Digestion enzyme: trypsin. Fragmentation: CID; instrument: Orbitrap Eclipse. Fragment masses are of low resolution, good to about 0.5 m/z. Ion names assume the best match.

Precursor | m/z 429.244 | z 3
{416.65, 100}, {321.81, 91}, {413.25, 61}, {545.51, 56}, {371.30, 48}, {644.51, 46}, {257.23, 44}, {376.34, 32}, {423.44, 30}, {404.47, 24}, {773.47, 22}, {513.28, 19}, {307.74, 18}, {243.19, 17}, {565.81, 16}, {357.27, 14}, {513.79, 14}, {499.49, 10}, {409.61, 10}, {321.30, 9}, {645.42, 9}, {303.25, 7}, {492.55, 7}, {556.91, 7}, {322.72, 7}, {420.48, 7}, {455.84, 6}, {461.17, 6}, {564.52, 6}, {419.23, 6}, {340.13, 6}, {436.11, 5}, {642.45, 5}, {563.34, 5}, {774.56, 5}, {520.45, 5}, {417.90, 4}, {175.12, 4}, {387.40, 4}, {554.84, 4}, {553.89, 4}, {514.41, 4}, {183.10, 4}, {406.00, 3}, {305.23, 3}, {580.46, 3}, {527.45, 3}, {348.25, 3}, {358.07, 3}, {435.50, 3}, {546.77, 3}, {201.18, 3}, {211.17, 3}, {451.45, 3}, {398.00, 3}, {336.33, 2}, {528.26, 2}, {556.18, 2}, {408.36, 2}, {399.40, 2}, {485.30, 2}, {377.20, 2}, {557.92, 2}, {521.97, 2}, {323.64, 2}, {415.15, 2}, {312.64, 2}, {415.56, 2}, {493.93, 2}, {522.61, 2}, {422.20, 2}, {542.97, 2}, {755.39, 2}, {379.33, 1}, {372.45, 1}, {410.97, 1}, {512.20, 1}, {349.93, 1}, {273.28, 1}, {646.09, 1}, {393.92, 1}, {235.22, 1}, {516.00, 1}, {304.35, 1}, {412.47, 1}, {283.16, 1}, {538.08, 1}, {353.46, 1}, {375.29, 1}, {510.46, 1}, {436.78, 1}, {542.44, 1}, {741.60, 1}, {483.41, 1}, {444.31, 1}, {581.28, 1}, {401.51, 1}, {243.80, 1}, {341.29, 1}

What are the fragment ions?
y1 175.12 | y2 303.25 | y3 416.65 | y4 545.51 | y5 644.51 | y6 773.47 | y6²⁺ 387.40 | y7²⁺ 455.84 | b1 376.34 | b2 513.28 | b2²⁺ 257.23 | b3 642.45 | b3²⁺ 321.81 | b4²⁺ 371.30 | prec-H2O³⁺ 423.44 | b1+i 377.20 | y5+i 645.42 | y6+i 774.56

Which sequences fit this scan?
(tmtpro)-AHEVELQR
Estimated confidence: 0.99

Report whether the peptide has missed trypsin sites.
No, none.

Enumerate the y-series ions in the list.
y1, y2, y3, y4, y5, y6 and y7.